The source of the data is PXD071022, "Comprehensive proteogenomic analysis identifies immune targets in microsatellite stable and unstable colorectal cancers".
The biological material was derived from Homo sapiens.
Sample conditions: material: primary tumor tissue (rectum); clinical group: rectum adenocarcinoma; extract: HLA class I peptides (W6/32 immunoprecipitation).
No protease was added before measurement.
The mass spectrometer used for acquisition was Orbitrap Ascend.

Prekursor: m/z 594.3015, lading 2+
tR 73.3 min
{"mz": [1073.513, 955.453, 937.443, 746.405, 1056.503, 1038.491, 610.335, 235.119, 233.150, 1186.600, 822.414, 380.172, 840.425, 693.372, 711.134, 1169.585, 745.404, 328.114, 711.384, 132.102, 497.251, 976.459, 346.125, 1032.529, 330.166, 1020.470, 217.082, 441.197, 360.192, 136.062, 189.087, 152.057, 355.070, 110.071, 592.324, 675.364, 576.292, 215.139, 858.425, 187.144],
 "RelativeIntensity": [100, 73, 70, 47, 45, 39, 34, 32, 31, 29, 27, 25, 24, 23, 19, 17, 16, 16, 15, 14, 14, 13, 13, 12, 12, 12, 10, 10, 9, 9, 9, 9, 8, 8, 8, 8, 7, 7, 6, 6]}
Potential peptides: {"HPYVLTEDTL": "99%"}
Mods: none; Molecular formula: C54H82N12O18; Monoisotopic mass: 1186.5870 Da; Protein match: Collagen alpha-3(VI) chain (COL6A3, P12111); Measured neutral mass: 1186.588 Da; Order not shown by the fragments: H1-P2, Y3-V4
Marked peaks:
H immonium	110.071
y1	132.102
internal DT-CO	189.087
y2-H2O	215.139
internal DT	217.082
y2	233.150
b2	235.119
internal TED-H2O	328.114
y3-H2O	330.166
internal TED	346.125
internal PYV	360.192
b3-H2O	380.172
b4	497.251
b5-H2O	592.324
b5	610.335
b6-H2O	693.372
b6	711.384
b7-H2O	822.414
b7	840.425
b8-H2O	937.443
b8	955.453
y9-H2O	1032.529
b9-H2O	1038.491
b9	1056.503